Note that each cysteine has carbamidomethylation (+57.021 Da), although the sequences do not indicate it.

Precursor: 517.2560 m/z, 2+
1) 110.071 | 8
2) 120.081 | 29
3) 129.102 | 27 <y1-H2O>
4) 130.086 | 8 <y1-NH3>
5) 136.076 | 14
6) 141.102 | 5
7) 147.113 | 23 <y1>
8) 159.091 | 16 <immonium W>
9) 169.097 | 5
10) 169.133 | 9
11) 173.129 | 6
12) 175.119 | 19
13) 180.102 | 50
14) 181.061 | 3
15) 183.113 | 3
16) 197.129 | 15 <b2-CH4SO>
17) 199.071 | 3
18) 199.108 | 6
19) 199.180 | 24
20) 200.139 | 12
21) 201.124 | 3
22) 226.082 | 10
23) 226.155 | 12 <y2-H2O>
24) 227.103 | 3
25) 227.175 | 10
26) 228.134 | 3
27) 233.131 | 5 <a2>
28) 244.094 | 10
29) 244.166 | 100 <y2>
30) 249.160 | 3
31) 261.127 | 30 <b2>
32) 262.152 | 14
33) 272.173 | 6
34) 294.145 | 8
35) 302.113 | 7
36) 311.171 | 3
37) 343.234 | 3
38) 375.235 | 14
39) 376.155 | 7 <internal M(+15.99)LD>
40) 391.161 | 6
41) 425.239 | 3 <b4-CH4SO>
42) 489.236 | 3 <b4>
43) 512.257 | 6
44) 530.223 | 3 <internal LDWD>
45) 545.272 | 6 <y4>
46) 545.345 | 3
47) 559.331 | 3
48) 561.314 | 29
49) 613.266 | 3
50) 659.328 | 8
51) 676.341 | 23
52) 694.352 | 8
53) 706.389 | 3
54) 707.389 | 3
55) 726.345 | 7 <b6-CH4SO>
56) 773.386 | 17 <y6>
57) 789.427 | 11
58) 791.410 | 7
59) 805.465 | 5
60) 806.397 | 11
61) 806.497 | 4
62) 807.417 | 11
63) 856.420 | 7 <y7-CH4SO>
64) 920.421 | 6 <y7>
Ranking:
  IM(+15.99)LDWDPK [99%]
Modifications: oxidation on M2 | Monoisotopic mass: 1032.4950 Da | Precursor mass error: +2.3 ppm | Explained intensity: 40% | Bonds covered: 5 of 7 | Neutral mass: 1032.497 Da

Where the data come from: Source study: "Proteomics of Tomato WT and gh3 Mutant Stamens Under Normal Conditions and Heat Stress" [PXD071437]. The sample originates from Solanum lycopersicum. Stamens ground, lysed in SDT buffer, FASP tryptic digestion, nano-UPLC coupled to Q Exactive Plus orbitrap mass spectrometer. The sample: strain: Micro-Tom; material: stamens from 10 mm floral buds. Digestion of the proteins employed trypsin.